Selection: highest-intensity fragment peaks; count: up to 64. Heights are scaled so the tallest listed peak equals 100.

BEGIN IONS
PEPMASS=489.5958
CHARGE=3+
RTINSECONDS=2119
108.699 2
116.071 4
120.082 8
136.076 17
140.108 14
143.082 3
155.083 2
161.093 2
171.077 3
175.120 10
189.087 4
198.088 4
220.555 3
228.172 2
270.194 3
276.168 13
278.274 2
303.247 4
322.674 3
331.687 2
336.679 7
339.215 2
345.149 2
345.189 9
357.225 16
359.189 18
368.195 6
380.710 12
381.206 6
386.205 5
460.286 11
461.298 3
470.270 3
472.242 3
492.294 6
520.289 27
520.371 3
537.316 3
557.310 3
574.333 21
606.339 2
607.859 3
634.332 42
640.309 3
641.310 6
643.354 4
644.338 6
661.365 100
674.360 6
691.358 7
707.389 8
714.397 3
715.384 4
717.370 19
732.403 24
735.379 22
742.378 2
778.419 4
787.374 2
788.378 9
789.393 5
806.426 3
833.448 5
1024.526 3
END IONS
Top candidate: RLSYNTASNK[Propionyl]TR (prob. 90%)
Modifications: propionylation on K10
Calculated mass: 1465.7637 Da
Precursor mass error: +1.2 ppm
Matched intensity: 72%
Backbone bonds with an ion: 10 of 11
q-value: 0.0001
Measured neutral mass: 1465.766 Da
Residues the ladder does not order: R1-L2
Annotation:
- y1, 175.120
- y2, 276.168
- y3, 460.286
- y4, 574.333
- y5, 661.365
- y6, 732.403
- y7, 833.448
- b2, 270.194
- b3, 357.225
- b4, 520.289
- b5, 634.332
- b6, 735.379
- b6²⁺, 368.195
- b7, 806.426
- y4-NH3, 557.310
- y5-H2O, 643.354
- y5-NH3, 644.338
- y5-NH3²⁺, 322.674
- y6-H2O, 714.397
- b3-H2O, 339.215
- b6-H2O, 717.370
- b6-H2O²⁺, 359.189
- b7-NH3, 789.393
- a4, 492.294
- a5, 606.339
- a6, 707.389
- a7, 778.419
- int. SNK[Propionyl], 386.205
- imm. Y, 136.076

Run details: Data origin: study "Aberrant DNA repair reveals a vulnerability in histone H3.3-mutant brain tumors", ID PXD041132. Organism(s): Homo sapiens. The sample: strain: U2OS; material: cells (histone gel bands from total extract). Cleavage enzyme: trypsin. Acquisition details: instrument Q Exactive HF, fragmentation HCD.